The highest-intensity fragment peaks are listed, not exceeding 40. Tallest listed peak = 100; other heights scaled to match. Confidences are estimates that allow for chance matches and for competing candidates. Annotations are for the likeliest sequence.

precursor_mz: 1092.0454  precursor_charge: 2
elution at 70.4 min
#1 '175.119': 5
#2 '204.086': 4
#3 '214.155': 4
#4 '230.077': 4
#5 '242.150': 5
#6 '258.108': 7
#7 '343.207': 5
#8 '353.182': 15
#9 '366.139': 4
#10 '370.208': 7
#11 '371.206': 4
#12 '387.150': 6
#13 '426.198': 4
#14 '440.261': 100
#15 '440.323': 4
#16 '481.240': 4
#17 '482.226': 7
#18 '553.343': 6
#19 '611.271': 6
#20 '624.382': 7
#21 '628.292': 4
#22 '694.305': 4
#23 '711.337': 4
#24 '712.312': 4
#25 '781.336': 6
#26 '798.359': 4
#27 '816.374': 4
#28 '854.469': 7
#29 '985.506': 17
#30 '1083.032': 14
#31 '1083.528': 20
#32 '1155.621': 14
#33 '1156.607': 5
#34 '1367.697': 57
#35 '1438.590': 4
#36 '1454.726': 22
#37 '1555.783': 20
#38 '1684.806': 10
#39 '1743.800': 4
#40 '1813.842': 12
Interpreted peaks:
175.119  y(1) +R
343.207  y(3) +PA
440.261  y(4) +P
553.343  y(5) +L
624.382  y(6) +A
854.469  y(8) +TE
985.506  y(9) +M
1155.621  y(11) +GI
1367.697  y(13) +PD
1454.726  y(14) +S
1555.783  y(15) +T
1684.806  y(16) +E
1813.842  y(17) +E
242.150  b(2) +QL
370.208  b(3) +Q
628.292  b(5) +EE
816.374  b(7) +TS
1743.800  b(16)
353.182  b(3)-NH3
481.240  b(4)-H2O
482.226  b(4)-NH3
611.271  b(5)-NH3
711.337  b(6)-H2O
712.312  b(6)-NH3
798.359  b(7)-H2O
214.155  a(2)
1083.032  p-H2O^2+
1083.528  p-NH3^2+
258.108  int(QE)
387.150  int(QEE)
Possible peptides:
- QLQEETSPDGIMTEALPPAR | 0.99
Modified residues: none; Elemental formula: C92H151N25O34S; Calculated monoisotopic mass: 2182.0576 Da; Precursor error: +8.5 ppm; Taxon: Mus musculus; Order not shown by the fragments: Q1-L2, P8-D9, G10-I11, T13-E14, P18-A19

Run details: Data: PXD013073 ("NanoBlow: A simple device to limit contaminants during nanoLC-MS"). Material from Mus musculus was analysed. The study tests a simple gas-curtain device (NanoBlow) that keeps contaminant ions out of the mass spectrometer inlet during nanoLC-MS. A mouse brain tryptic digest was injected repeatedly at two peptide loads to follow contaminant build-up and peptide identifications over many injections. Recorded for this sample: material: brain tryptic digest; dose: 100 ng peptide injected. Digestion protease: trypsin. Spectra were acquired by HCD fragmentation; the instrument was Q Exactive.